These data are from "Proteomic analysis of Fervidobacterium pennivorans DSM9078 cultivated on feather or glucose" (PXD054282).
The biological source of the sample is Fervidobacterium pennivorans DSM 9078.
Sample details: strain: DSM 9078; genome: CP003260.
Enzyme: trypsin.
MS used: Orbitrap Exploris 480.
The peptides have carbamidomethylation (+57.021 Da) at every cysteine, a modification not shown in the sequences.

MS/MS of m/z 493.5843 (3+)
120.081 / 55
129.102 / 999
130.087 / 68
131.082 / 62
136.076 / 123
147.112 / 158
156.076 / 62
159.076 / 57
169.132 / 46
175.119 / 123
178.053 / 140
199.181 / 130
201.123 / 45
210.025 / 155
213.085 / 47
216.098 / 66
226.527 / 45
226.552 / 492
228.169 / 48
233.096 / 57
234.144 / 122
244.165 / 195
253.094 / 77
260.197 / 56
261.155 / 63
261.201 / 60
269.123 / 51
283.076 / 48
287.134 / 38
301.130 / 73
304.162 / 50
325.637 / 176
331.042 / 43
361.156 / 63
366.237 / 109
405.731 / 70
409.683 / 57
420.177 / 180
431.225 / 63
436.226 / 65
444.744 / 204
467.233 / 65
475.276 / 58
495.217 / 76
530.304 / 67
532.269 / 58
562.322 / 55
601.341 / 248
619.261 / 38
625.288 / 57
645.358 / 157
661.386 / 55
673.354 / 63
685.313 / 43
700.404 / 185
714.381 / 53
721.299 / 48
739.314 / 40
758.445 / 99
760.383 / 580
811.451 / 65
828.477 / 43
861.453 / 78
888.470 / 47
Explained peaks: 129.102 [y1-H2O], 130.087 [y1-NH3], 136.076 [Y immonium], 147.112 [y1], 234.144 [y2], 301.130 [b2], 325.637 [b5^2], 361.156 [b6^2], 409.683 [b7^2], 420.177 [b3-H2O], 562.322 [y5], 661.386 [y6], 721.299 [b6], 758.445 [y7]
Best hit: HYHPDAPVTQVSK
Match confidence: 0.99
Modifications: none
Elemental formula: C66H99N19O20
Precursor error: -0.2 ppm
Matched intensity: 32%
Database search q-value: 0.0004
Protein: Amino acid/amide ABC transporter substrate-binding protein, HAAT family (Ferpe_1498, H9UDH4)
Taxon: Fervidobacterium pennivorans
Measured neutral mass: 1477.731 Da
Termini: one end was not made by the enzyme
Order taken from the database: H1-Y2, H3-D5, T9-V11